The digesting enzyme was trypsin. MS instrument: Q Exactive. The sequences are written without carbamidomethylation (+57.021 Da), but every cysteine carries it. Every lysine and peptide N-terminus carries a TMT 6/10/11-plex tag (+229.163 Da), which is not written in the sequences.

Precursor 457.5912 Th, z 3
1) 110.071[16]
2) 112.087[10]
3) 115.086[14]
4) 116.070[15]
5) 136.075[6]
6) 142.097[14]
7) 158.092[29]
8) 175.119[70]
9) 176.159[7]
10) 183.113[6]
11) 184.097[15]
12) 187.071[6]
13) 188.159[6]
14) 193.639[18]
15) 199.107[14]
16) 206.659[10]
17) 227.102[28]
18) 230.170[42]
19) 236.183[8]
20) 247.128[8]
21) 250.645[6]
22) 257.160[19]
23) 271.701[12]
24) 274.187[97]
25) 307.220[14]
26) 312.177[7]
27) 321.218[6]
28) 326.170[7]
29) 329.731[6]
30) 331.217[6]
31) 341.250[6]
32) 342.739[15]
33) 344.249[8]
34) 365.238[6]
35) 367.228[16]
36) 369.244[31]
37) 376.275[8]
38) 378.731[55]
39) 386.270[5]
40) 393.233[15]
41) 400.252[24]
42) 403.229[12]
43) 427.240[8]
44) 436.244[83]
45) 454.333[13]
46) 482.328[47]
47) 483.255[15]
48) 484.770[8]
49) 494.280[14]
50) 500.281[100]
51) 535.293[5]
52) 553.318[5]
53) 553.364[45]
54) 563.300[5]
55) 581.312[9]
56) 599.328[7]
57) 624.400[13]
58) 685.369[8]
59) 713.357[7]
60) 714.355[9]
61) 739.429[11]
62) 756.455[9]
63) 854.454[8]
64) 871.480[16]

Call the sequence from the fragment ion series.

The precursor ion at m/z 457.5912 carries charge 3+, so its neutral mass is 1369.752 Da.

y series, C-terminal residue first, counted from water plus a proton (19.018):
y1 175.119: +156.101 = R
y2 274.187: +99.068 = V
y3 403.229: +129.042 = E
y4 500.281: +97.052 = P
The gap from the last y ion to the whole peptide (MH+) is 870.48, which corresponds to a gap of unknown composition

b ions read from the N-terminal end; the starting point is a proton (1.007):
b1 386.270: +385.263 = R with the terminal +229.16
b ion 756.455: +370.185 = a gap of unknown composition
b ion 871.480: +115.025 = D

These steps get as far as R<370.185>DPEVR, leaving the gaps open.

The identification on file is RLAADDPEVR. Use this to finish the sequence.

LAAD weighs 370.185, for the gap of 370.185.
Whole peptide: calculated 1369.752 Da, measured 1369.752.

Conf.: confident
Assignments: 500.281 = y(4) | 274.187 = y(2) | 436.244 = b(6)^2+ | 175.119 = y(1) | 378.731 = b(5)^2+ | 482.328 = b(2)-NH3 | 553.364 = b(3)-NH3 | 230.170 = tag ion | 158.092 = y(1)-NH3 | 227.102 = PE internal | 257.160 = y(2)-NH3 | 193.639 = b(1)^2+ | 871.480 = b(6) | 483.255 = y(4)-NH3 | 199.107 = PE-CO internal | 624.400 = b(4)-NH3 | 403.229 = y(3) | 739.429 = b(5)-NH3 | 112.087 = R-NH3 immonium | 756.455 = b(5) | 854.454 = b(6)-NH3 | 427.240 = b(6)-H2O^2+ | 484.770 = b(7)^2+ | 326.170 = PEV internal | 187.071 = AD internal | 321.218 = b(4)^2+ | 250.645 = y(4)^2+ | 386.270 = b(1)